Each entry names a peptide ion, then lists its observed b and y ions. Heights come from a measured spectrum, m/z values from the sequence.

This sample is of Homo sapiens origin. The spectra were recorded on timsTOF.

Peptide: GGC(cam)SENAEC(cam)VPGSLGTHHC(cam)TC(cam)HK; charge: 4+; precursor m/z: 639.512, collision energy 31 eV
275.081, 0.30 (b3)
284.172, 0.19 (y2)
421.673, 0.29 (y6^2+)
444.202, 0.10 (y3)
490.203, 0.16 (y7^2+)
491.155, 0.14 (b5)
540.727, 0.30 (y8^2+)
545.250, 0.10 (y4)
569.237, 0.22 (y9^2+)
605.198, 0.14 (b6)
625.779, 0.15 (y10^2+)
669.296, 0.17 (y11^2+)
676.236, 0.17 (b7)
697.806, 0.27 (y12^2+)
705.281, 0.05 (y5)
746.333, 1.00 (y13^2+)
795.867, 0.21 (y14^2+)
805.278, 0.32 (b8)
842.340, 0.09 (y6)
875.882, 0.16 (y15^2+)
940.403, 0.13 (y16^2+)
965.309, 0.10 (b9)
975.922, 0.11 (y17^2+)
979.398, 0.10 (y7)
1064.377, 0.04 (b10)
1080.446, 0.06 (y8)
1137.468, 0.04 (y9)
1140.981, 0.13 (y20^2+)
1218.451, 0.05 (b12)
1250.552, 0.07 (y10)
1491.658, 0.09 (y13)

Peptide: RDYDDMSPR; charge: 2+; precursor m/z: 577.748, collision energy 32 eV
272.135, 0.43 (b2)
272.172, 0.35 (y2)
359.204, 0.28 (y3)
490.244, 0.65 (y4)
550.226, 0.32 (b4)
605.271, 1.00 (y5)
665.253, 0.74 (b5)
720.298, 0.25 (y6)
796.293, 0.32 (b6)
883.325, 0.38 (b7)
883.361, 0.12 (y7)
998.388, 0.25 (y8)

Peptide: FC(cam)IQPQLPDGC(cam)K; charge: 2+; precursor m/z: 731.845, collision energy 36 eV
308.106, 0.61 (b2)
364.165, 0.14 (y3)
421.190, 0.24 (b3)
549.249, 0.29 (b4)
576.245, 1.00 (y5)
689.329, 0.12 (y6)
817.387, 0.08 (y7)
887.444, 0.20 (b7)
914.440, 0.88 (y8)
984.497, 0.15 (b8)
1042.499, 0.45 (y9)
1155.583, 0.10 (y10)
1315.613, 0.11 (y11)

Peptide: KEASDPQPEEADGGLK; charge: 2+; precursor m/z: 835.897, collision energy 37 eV
374.240, 0.74 (y4)
531.241, 1.00 (b5)
628.294, 0.70 (b6)
689.346, 0.70 (y7)
756.352, 0.53 (b7)
818.389, 0.49 (y8)
915.442, 0.46 (y9)
1140.553, 0.78 (y11)
1255.580, 0.56 (y12)
1342.612, 0.99 (y13)
1413.649, 0.67 (y14)
1542.692, 0.85 (y15)

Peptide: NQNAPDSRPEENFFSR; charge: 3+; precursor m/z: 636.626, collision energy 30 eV
243.109, 0.38 (b2)
357.152, 0.38 (b3)
400.190, 0.38 (y6^2+)
428.189, 0.75 (b4)
634.805, 0.34 (y10^2+)
670.331, 0.65 (y5)
740.844, 1.00 (y12^2+)
776.363, 0.33 (y13^2+)
833.384, 0.62 (y14^2+)
867.379, 0.41 (b15^2+)

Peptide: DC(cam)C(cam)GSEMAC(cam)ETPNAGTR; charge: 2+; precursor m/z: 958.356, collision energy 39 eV
436.096, 0.89 (b3)
615.321, 1.00 (y6)
709.192, 0.89 (b6)
716.369, 1.00 (y7)
840.232, 0.71 (b7)
911.269, 0.68 (b8)
1005.442, 0.82 (y9)
1200.342, 0.56 (b10)
1301.390, 0.47 (b11)

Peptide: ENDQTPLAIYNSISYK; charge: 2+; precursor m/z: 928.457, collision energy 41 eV
359.120, 0.38 (b3)
397.208, 0.37 (y3)
487.178, 0.40 (b4)
588.226, 0.46 (b5)
597.324, 0.32 (y5)
685.279, 0.60 (b6)
711.367, 0.23 (y6)
798.363, 0.33 (b7)
869.400, 0.28 (b8)
874.430, 0.42 (y7)
982.484, 0.23 (b9)
987.515, 0.41 (y8)
1058.552, 0.28 (y9)
1268.688, 1.00 (y11)
1369.736, 0.36 (y12)

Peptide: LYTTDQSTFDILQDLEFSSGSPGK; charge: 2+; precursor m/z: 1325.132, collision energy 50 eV
301.187, 0.77 (y3)
388.219, 0.82 (y4)
766.373, 0.63 (y8)
895.416, 0.67 (y9)
910.415, 0.30 (b8)
1172.511, 0.29 (b10)
1592.780, 1.00 (y15)